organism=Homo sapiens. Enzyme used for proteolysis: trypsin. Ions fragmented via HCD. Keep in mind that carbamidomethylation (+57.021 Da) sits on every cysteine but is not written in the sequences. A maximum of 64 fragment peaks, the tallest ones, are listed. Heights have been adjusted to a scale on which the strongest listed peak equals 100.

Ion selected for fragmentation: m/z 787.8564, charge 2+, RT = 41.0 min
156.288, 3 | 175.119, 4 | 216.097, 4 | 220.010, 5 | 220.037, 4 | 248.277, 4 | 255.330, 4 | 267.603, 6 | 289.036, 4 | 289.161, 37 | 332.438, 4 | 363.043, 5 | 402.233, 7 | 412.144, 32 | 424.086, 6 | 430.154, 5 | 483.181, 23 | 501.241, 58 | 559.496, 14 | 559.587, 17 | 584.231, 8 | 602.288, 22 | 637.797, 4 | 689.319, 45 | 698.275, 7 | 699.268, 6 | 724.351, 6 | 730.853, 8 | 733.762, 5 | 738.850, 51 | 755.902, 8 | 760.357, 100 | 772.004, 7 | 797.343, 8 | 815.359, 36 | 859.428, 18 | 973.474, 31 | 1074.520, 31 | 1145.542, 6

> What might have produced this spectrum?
{"[Gln->pyro-Glu]-QSSGSATNVASTPDNR": 0.99}

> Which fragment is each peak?
y1 at 175.12, internal-TN at 216.10, y2 at 289.16, b5-H2O at 412.14, b5 at 430.15, b6-H2O at 483.18, y4 at 501.24, b7-H2O at 584.23, y5 at 602.29, y6 at 689.32, b8-H2O at 698.28, b8-NH3 at 699.27, y7 at 760.36, b9-H2O at 797.34, b9 at 815.36, y8 at 859.43, y9 at 973.47, y10 at 1074.52, y11 at 1145.54

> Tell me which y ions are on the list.
y1, y2, y4, y5, y6, y7, y8, y9, y10 and y11.

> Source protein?
CLIP-associating protein 1 (CLASP1, Q7Z460), residues 645 to 660.

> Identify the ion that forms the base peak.
The ion at m/z 760.357 is y7, corresponding to the last 7 residues (ASTPDNR), charge 1+.